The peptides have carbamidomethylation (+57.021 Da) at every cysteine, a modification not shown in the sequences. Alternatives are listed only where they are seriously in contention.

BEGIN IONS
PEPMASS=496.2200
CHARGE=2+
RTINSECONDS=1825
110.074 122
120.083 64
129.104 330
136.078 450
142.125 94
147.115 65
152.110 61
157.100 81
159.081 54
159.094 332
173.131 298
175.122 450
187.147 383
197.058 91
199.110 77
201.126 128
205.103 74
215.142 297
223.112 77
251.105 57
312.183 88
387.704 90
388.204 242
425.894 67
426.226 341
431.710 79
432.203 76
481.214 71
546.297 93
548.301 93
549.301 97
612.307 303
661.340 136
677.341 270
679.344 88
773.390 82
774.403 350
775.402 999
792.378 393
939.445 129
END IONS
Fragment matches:
175.122  y1
312.183  y2
426.226  y3
612.307  y4
110.074  H immonium
136.078  Y immonium
159.094  W immonium
Match: Q(+0.98)SYWNHR [fair, 75%]; alternatively QSYWNHR picked at isotope +1 [speculative, 10%]
Species: Homo sapiens

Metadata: The sample analysed here came from Homo sapiens. The digest was prepared with trypsin. The technique used to fragment the peptides was HCD.